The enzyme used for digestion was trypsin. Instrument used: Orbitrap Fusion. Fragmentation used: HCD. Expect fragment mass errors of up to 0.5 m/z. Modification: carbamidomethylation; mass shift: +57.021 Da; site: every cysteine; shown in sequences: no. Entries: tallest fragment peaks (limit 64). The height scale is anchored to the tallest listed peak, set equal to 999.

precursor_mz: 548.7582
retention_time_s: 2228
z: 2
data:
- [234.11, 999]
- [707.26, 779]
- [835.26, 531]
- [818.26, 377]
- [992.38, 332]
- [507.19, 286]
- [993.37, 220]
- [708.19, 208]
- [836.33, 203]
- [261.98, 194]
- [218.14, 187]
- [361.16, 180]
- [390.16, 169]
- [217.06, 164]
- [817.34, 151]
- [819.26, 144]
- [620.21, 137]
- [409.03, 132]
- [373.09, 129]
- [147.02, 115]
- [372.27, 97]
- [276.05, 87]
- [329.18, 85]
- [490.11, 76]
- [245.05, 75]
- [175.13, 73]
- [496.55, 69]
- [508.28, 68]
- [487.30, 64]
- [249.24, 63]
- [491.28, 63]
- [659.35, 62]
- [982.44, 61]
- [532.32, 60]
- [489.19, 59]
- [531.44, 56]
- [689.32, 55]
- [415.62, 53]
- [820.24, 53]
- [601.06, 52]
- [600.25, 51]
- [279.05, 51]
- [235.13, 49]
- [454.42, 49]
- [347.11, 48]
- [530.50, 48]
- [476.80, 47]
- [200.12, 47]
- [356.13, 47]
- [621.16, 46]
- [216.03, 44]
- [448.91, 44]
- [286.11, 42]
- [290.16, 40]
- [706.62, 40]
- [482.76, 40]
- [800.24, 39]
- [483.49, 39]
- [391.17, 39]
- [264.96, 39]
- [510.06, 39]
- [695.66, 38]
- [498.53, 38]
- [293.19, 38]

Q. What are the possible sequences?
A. NFQSICEAK
Confidence: 0.99

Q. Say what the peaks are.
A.
ion	m/z
y1	147.02
y2-H2O	200.12
y2	218.14
a2	234.11
b2-NH3	245.05
b2	261.98
y3-H2O	329.18
y3	347.11
b3-NH3	373.09
b3	390.16
b3 isotope	391.17
y4-H2O	489.19
y4-NH3	490.11
y4	507.19
y4 isotope	508.28
y5	620.21
y5 isotope	621.16
y6-H2O	689.32
y6	707.26
y6 isotope	708.19
y7-H2O	817.34
y7-NH3	818.26
y7-NH3 isotope	819.26
y7	835.26
y7 isotope	836.33
y8	982.44